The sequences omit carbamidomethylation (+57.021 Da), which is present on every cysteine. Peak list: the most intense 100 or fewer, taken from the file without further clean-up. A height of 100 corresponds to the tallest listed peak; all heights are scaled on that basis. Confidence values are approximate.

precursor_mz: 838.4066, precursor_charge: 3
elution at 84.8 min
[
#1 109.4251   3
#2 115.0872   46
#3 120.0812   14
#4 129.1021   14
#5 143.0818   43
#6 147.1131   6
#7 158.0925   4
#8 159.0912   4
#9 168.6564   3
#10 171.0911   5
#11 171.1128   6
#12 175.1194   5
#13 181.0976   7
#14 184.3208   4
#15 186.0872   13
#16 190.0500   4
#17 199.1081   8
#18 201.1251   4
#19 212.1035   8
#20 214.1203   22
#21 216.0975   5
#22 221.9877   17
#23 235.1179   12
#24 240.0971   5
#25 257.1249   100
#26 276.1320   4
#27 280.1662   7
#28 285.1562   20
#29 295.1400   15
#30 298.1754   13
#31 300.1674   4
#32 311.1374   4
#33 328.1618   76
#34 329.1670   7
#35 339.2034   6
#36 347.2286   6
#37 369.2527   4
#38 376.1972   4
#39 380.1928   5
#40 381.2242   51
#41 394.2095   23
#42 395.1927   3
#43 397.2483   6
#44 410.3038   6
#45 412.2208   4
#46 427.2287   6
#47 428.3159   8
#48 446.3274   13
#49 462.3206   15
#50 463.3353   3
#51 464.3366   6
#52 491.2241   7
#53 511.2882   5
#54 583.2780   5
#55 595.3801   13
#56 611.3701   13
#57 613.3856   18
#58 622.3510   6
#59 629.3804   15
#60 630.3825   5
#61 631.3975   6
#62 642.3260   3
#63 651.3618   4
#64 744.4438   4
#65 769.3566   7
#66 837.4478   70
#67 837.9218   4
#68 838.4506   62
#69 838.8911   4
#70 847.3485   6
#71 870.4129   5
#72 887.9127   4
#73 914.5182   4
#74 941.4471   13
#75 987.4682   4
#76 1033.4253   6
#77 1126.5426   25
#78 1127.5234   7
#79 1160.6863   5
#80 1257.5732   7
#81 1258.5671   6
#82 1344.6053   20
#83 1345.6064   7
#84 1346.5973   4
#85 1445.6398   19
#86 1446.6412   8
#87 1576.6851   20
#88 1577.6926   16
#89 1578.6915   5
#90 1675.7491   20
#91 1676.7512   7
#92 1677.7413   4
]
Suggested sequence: [Carbamyl]-VNAVNPTVVMTSMGQATWSDPHK (0.90)
Matched intensity: 60%
Bond coverage: 17 of 22
Source protein: L-xylulose reductase (DCXR, Q7Z4W1)
Protein positions: 174-196
Organism: Homo sapiens
Precursor neutral mass: 2512.198 Da
Interpreted peaks: 147.1131: y1, 381.2242: y3, 583.2780: y5, 769.3566: y6, 870.4129: y7, 941.4471: y8, 1126.5426: y10, 1257.5732: y11, 1344.6053: y12, 1445.6398: y13, 1576.6851: y14, 1675.7491: y15, 887.9127: y16++, 143.0818: b1, 257.1249: b2, 328.1618: b3, 427.2287: b4, 129.1021: y1-H2O, 240.0971: b2-NH3, 311.1374: b3-NH3, 115.0872: a1, 300.1674: a3, 158.0925: internal NA-CO, 171.1128: internal AV, 181.0976: internal PT-H2O, 186.0872: internal NA, 199.1081: internal PT, 201.1251: internal TV, 212.1035: internal NP, 214.1203: internal VN, 235.1179: internal PH, 280.1662: internal PTV-H2O, 285.1562: internal NAV, 298.1754: internal PTV, 412.2208: internal VNPT, 159.0912: imm W, 329.1670: b3 isotope, 1258.5671: y11 isotope, 1345.6064: y12 isotope, 1446.6412: y13 isotope, 1577.6926: y14 isotope, 1578.6915: y14 2nd isotope, 1676.7512: y15 isotope, 1677.7413: y15 2nd isotope

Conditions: The sample under study is from Homo sapiens. Conditions of this sample: material: liver tissue; method: LC-MS/MS, Q Exactive HF. Proteolysis: trypsin. These are HCD spectra.